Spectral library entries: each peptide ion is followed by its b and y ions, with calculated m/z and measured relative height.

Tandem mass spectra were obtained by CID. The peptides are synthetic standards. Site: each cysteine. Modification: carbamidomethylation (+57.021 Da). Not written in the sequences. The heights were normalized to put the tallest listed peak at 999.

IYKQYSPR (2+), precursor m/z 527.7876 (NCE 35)
175.119 70 y1
272.172 110 y2
277.155 80 b2
359.204 180 y3
389.714 999 y6++
405.250 70 b3
440.732 40 b7++
471.246 500 y7++
522.267 400 y4
533.308 70 b4
650.326 809 y5
696.372 80 b5
778.421 480 y6
783.404 40 b6
880.456 20 b7
941.484 40 y7

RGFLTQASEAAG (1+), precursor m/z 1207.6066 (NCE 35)
474.282 30 b4
575.330 50 b5
703.389 90 b6
774.426 50 b7
861.458 110 b8
990.500 999 b9
1051.505 50 y11
1061.537 160 b10
1132.575 260 b11

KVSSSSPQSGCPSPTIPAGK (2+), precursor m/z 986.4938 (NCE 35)
372.224 569 y4
485.308 40 y5
489.267 20 b5
576.299 90 b6
586.356 20 y6
673.352 30 b7
683.409 150 y7
698.848 20 y14++
744.343 70 b15++
770.441 20 y8
800.885 30 b16++
801.410 90 b8
849.412 30 b17++
867.493 280 y9
872.912 30 y18++
888.442 60 b9
913.441 20 b19++
922.446 50 y19++
945.464 50 b10
1027.524 40 y10
1084.546 100 y11
1105.494 220 b11
1171.578 120 y12
1289.579 170 b13
1396.689 320 y14
1483.721 80 y15
1487.679 70 b15
1570.753 40 y16
1600.764 999 b16
1657.785 30 y17
1744.817 20 y18
1768.853 20 b18

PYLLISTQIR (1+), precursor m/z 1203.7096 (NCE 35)
374.207 669 b3
416.262 70 y3
487.292 999 b4
517.309 120 y4
600.376 709 b5
604.341 160 y5
687.408 270 b6
717.425 120 y6
788.455 70 b7
830.509 190 y7
916.514 619 b8
943.594 170 y8
1029.598 400 b9
1106.657 100 y9

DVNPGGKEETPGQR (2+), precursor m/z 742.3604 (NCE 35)
457.252 60 y4
558.299 30 y5
635.313 999 y12++
684.847 30 y13++
687.342 10 y6
816.385 20 y7
1027.469 20 b10

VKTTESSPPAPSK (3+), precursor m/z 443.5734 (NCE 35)
201.621 30 y4++
298.674 999 y6++
323.674 20 b6++
331.198 30 y3
342.190 70 y7++
367.190 120 b7++
385.706 30 y8++
402.235 40 y4
415.716 80 b8++
499.287 270 y5
500.751 80 y10++
551.275 40 y11++
559.309 30 b5
596.340 290 y6
615.322 10 y12++
646.341 30 b6
683.372 20 y7
733.373 290 b7

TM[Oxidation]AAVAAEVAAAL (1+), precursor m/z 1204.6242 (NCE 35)
561.270 10 b6
632.307 10 b7
761.350 40 b8
814.467 20 y9
860.418 110 b9
885.504 10 y10
931.455 190 b10
956.541 20 y11
1002.492 460 b11
1073.530 999 b12

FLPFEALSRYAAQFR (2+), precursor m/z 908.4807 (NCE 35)
322.187 40 y2
358.213 10 b3
450.246 70 y3
499.762 20 y8++
505.281 20 b4
521.283 160 y4
531.293 20 b9++
556.304 30 y9++
592.320 999 y5
634.324 20 b5
648.343 20 b11++
656.344 30 y11++
683.861 10 b12++
705.361 100 b6
729.878 20 y12++
747.891 20 b13++
755.383 410 y6
778.404 849 y13++
818.445 70 b7
821.425 30 b14++
834.946 70 y14++
998.517 40 y8
1061.578 160 b9
1111.601 20 y9
1182.638 40 y10
1224.641 60 b10
1295.678 220 b11
1311.680 20 y11
1366.715 110 b12
1458.749 20 y12
1494.774 110 b13
1555.802 20 y13
1641.842 190 b14

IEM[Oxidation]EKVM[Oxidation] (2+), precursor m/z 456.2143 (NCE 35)
166.053 60 y1
243.134 450 b2
265.122 50 y2
335.151 150 y5++
390.169 190 b3
393.217 70 y3
399.672 260 y6++
519.212 30 b4
522.259 190 y4
647.307 30 b5
669.295 999 y5
746.375 80 b6
798.337 80 y6